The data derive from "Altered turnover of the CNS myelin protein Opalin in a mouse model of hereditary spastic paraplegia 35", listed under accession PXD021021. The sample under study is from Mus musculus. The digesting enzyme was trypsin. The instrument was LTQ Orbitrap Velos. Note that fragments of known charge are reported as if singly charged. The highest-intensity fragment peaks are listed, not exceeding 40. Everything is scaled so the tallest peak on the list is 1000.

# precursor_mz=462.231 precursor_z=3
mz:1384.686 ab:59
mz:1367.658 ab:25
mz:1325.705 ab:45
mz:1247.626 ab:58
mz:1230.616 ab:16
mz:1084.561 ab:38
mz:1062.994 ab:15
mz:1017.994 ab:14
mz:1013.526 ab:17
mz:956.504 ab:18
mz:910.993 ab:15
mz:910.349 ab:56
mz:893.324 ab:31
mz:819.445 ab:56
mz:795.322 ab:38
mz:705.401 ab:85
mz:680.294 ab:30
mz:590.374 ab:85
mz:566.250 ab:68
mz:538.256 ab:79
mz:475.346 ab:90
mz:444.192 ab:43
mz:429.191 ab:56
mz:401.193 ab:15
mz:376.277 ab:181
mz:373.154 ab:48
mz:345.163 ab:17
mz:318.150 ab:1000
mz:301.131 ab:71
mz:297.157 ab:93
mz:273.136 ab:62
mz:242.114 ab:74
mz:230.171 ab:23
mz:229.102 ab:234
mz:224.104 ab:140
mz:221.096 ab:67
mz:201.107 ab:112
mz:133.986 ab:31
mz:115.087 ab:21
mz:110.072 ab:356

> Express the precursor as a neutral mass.
The value is 1383.671 Da, the product of (m/z − 1.00728) and 3.

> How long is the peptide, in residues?
A total of 10 residues.

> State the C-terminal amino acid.
Lysine (K).

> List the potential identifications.
HYAGHNDDVK(+229.16)
Certainty: very strong, 99%
Other contenders: nothing close

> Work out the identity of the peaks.
y(1): 376.277
y(2): 475.346
y(3): 590.374
y(4): 705.401
y(5): 819.445
y(6): 956.504
y(7): 1013.526
y(8): 1084.561
y(9): 1247.626
b(2): 301.131
b(4): 429.191
b(5): 566.250
b(6): 680.294
b(7): 795.322
b(8): 910.349
b(8)-NH3: 893.324
a(2): 273.136
a(4): 401.193
a(5): 538.256
precursor: 1384.686
Imm-H: 110.072
whole tag: 230.171

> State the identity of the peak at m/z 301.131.
mz=301.131; ion=b(2); description=the first 2 residues (HY), charge 1+

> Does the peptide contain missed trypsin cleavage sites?
Zero.